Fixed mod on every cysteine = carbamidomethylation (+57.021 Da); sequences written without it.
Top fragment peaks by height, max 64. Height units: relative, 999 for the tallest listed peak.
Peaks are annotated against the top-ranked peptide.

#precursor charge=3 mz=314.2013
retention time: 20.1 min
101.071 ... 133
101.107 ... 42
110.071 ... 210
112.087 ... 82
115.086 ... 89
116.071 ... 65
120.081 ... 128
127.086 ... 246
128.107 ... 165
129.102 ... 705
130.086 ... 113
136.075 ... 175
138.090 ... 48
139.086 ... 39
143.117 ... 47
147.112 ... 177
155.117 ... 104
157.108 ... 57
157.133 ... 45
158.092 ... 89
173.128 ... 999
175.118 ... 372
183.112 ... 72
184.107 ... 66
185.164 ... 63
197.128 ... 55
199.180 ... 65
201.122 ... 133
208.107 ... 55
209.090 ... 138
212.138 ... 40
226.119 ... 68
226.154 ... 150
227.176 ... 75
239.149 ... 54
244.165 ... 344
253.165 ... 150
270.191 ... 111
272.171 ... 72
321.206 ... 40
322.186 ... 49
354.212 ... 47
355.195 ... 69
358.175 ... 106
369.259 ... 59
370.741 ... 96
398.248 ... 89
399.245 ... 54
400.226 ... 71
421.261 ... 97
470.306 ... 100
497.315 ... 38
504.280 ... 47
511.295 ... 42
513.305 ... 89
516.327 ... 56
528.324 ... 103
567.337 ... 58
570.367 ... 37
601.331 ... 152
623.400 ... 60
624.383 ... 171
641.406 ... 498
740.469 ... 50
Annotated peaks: 147.112 y1 +K, 570.367 y5, 641.406 y6 +A, 321.206 y6^2, 740.469 y7 +V, 370.741 y7^2, 201.122 b2 +TV, 129.102 y1-18, 130.086 y1-17, 624.383 y6-17, 183.112 b2-18, 173.128 a2, 101.107 imm(K), 112.087 imm(R-17)
Top candidate: TVVARGPLK
Estimated confidence: probable, 95%
Share of listed intensity explained: 40%
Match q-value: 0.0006
Neutral mass: 939.582 Da
Cleavage: one end was not made by the enzyme
Order not shown by the fragments: T1-V2, R5-L8

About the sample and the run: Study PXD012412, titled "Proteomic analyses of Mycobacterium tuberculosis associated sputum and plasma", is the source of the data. Species listed for the study: Mycobacterium tuberculosis and Homo sapiens. Proteins digested by filter-aided sample preparation (FASP) with trypsin; shotgun LC-MS/MS on an Ultimate 3000 nano-LC coupled to a Q Exactive mass spectrometer, data-dependent acquisition. The sample: extract: FASP tryptic digest. Enzyme used for proteolysis: trypsin. Instrument used: Q Exactive. Fragmentation used: HCD.